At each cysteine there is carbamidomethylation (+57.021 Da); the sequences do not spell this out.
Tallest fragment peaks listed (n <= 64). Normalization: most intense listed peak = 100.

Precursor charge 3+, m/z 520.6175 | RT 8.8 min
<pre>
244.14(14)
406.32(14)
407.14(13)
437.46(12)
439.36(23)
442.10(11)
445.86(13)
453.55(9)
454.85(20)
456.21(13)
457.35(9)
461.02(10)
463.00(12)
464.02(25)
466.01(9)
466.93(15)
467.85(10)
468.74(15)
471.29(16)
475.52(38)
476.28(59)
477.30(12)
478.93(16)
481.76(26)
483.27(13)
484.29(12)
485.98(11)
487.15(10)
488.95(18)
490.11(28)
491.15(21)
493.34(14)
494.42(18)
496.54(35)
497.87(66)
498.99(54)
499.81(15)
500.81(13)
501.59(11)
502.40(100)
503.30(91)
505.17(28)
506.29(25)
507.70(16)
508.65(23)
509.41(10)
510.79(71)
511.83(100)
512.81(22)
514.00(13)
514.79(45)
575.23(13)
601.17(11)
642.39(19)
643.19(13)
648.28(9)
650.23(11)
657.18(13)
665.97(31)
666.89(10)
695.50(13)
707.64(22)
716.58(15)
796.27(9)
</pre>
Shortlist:
#1 TQEKEQIKSLNNK - 90%
Mods: none | Monoisotopic mass: 1558.8315 Da | Error: -0.5 ppm | Share of listed intensity explained: 9% | Protein: Keratin, type II cytoskeletal 8 (Krt8, P11679) | Precursor neutral mass: 1558.831 Da | Order taken from the database: T1-Q2, E3-K8, S9-N12
Annotated peaks: 514.79 (precursor-18^3) | 665.97 (y11^2) | 707.64 (b12^2) | 244.14 (b4^2 or y2-17) | 493.34 (b8^2) | 575.23 (y5)

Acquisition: Species sampled: Mus musculus. Recorded for this sample: material: pulmonary artery smooth muscle cells; treatment: hypoxia. Enzyme: trypsin. Instrument: Orbitrap Fusion ETD. Fragments were measured at unit resolution, so match them within 0.5 m/z.